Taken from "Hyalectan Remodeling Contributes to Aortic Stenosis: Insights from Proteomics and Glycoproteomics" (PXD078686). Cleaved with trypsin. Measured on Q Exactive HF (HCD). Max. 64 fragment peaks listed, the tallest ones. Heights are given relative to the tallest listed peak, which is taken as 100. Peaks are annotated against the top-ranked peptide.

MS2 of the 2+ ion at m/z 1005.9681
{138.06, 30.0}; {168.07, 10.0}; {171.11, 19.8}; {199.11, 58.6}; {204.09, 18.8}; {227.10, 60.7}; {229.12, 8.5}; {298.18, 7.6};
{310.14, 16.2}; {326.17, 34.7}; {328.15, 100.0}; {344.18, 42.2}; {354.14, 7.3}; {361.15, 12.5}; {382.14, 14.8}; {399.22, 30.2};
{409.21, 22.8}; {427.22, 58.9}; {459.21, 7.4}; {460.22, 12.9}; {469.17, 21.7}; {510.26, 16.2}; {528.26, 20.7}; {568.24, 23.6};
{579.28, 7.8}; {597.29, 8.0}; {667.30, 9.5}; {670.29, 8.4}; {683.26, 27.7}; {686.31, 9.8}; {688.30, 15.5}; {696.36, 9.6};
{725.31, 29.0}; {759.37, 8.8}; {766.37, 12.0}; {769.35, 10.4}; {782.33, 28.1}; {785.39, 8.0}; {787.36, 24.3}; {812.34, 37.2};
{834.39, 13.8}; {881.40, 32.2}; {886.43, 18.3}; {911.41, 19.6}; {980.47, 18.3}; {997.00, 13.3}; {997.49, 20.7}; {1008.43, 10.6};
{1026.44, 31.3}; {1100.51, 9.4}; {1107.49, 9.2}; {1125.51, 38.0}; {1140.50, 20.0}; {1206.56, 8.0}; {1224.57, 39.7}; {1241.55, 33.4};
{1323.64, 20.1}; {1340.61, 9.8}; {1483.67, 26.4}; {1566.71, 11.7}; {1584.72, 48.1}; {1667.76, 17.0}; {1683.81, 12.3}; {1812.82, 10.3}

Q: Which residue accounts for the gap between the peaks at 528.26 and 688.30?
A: Gap of 160.04 observed, consistent with residue mass 160.03 for cysteine (C) with carbamidomethylation.

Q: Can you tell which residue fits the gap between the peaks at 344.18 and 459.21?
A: The residue mass of aspartate (D) is 115.03, which matches the gap of 115.03.

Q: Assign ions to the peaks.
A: 344.18 -> y3, 459.21 -> y4, 725.31 -> y6, 812.34 -> y7, 911.41 -> y8, 1026.44 -> y9, 1125.51 -> y10, 1224.57 -> y11, 1323.64 -> y12, 1483.67 -> y13, 1584.72 -> y14, 1812.82 -> y16, 199.11 -> b2, 328.15 -> b3, 427.22 -> b4, 528.26 -> b5, 688.30 -> b6, 787.36 -> b7, 886.43 -> b8, 1100.51 -> b10, 1667.76 -> b15, 834.39 -> b15++, 229.12 -> y2-H2O, 326.17 -> y3-H2O, 1008.43 -> y9-H2O, 1107.49 -> y10-H2O, 1206.56 -> y11-H2O, 1566.71 -> y14-H2O, 310.14 -> b3-H2O, 409.21 -> b4-H2O, 510.26 -> b5-H2O, 670.29 -> b6-H2O, 769.35 -> b7-H2O, 171.11 -> a2, 399.22 -> a4, 759.37 -> a7, 227.10 -> PE internal, 354.14 -> SHE internal, 361.15 -> VTC(+57.02) internal, 382.14 -> HED internal, 460.22 -> VTC(+57.02)V internal, 469.17 -> SHED internal, 686.31 -> PEVTC(+57.02)V internal

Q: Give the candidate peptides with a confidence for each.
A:
- TPEVTC(+57.02)VVVDVSHEDPEV | very strong, 99%

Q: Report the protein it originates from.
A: Immunoglobulin gamma-1 heavy chain (P0DOX5), residues 258 to 275 (other genes whose proteins hold it: 3).